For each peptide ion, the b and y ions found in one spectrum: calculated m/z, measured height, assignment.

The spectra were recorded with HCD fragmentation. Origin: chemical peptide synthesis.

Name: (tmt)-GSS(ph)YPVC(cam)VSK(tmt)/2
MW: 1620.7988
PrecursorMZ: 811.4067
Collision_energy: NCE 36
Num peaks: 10
287.192 63 b1
374.224 51 b2
376.276 70 y1
459.768 4 y6²⁺
463.308 100 y2
562.376 40 y3
722.407 70 y4
821.475 16 y5
918.528 78 y6
1081.591 11 y7

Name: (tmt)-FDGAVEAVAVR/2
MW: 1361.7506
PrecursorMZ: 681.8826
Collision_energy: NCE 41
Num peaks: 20
175.119 100 y1
258.169 1 y5²⁺
274.187 11 y2
345.224 12 y3
377.239 20 b1
444.293 8 y4
492.266 50 b2
515.330 49 y5
549.287 18 b3
620.324 80 b4
644.373 9 y6
719.393 61 b5
743.441 8 y7
814.478 6 y8
848.435 77 b6
871.500 96 y9
919.472 69 b7
986.527 21 y10
1018.541 17 b8
1089.578 9 b9

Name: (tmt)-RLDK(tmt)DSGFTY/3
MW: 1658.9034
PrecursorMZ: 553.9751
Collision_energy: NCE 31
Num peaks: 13
182.081 100 y1
193.639 9 b1²⁺
283.129 94 y2
307.695 57 b3²⁺
486.324 9 b4²⁺
543.837 97 b5²⁺
574.251 9 y5
587.353 9 b6²⁺
614.382 17 b3
615.864 60 b7²⁺
689.398 83 b8²⁺
739.922 26 b9²⁺
1046.536 20 y7

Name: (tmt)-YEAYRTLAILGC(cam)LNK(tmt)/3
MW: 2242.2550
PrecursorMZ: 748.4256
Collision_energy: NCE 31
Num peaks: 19
376.276 100 y1
393.234 11 b1
456.742 11 b5²⁺
490.319 44 y2
522.276 11 b2
599.327 11 b8²⁺
603.403 22 y3
655.869 33 b9²⁺
712.411 89 b10²⁺
740.922 22 b11²⁺
763.433 22 y4
820.455 78 y5
820.937 22 b12²⁺
861.500 33 y13²⁺
877.479 22 b13²⁺
926.022 22 y14²⁺
933.539 56 y6
1046.623 22 y7
1117.660 11 y8

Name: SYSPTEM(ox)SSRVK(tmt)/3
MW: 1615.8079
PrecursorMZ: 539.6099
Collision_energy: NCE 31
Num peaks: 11
251.103 34 b2
338.135 10 b3
359.742 2 y4²⁺
376.276 6 y1
403.258 3 y5²⁺
475.344 2 y2
476.776 8 y6²⁺
541.297 12 y7²⁺
591.821 29 y8²⁺
640.348 86 y9²⁺
683.864 100 y10²⁺

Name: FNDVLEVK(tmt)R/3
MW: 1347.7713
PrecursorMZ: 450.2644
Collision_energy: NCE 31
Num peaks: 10
175.119 11 y1
262.119 8 b2
316.226 9 y3²⁺
377.146 5 b3
380.748 13 y4²⁺
437.290 56 y5²⁺
486.824 44 y6²⁺
544.337 96 y7²⁺
601.359 100 y8²⁺
760.488 1 y4

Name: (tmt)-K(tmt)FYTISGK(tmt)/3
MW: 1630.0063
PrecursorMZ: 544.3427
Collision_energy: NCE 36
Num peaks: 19
294.218 23 b1²⁺
367.752 35 b2²⁺
376.276 21 y1
433.297 34 y2
449.284 57 b3²⁺
499.807 76 b4²⁺
520.329 100 y3
556.349 30 b5²⁺
587.428 10 b1
599.865 18 b6²⁺
628.376 4 b7²⁺
633.413 38 y4
734.461 41 y5
897.524 22 y6
998.608 13 b4
1044.593 19 y7
1111.692 5 b5
1198.724 4 b6
1255.745 2 b7

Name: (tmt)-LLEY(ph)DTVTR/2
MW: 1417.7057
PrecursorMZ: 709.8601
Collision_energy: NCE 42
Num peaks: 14
175.119 100 y1
276.167 37 y2
343.254 83 b1
375.235 17 y3
456.338 47 b2
476.283 96 y4
585.381 51 b3
591.310 8 y5
828.411 10 b4
834.339 10 y6
943.438 42 b5
963.382 6 y7
1044.485 10 b6
1076.466 14 y8

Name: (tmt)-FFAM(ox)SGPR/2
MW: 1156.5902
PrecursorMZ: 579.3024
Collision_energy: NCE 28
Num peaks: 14
175.119 31 y1
272.172 15 y2
329.193 41 y3
377.239 100 b1
416.225 26 y4
524.307 34 b2
563.261 5 y5
595.344 49 b3
634.298 18 y6
742.380 27 b4
781.366 41 y7
829.412 23 b5
886.433 45 b6
983.486 4 b7

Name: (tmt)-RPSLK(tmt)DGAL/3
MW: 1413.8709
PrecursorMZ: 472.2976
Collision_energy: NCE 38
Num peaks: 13
132.102 100 y1
193.639 50 b1²⁺
203.139 37 y2
285.682 12 b3²⁺
515.311 25 y8²⁺
520.853 12 b5²⁺
570.356 62 b3
578.366 25 b6²⁺
606.877 37 b7²⁺
642.395 25 b8²⁺
683.440 25 b4
732.445 37 y5
1029.614 25 y8

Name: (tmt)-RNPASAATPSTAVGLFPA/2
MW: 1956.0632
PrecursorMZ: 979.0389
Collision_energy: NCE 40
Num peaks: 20
187.108 100 y2
334.176 10 y3
386.271 11 b1
500.314 15 b2
548.309 5 b9²⁺
591.825 24 b10²⁺
642.349 58 b11²⁺
668.404 2 b4
677.867 70 b12²⁺
727.402 25 b13²⁺
755.436 5 b5
755.912 43 b14²⁺
812.454 4 b15²⁺
826.473 6 b6
897.510 17 b7
998.558 37 b8
1182.643 3 b10
1283.691 5 b11
1354.728 9 b12
1510.818 8 b14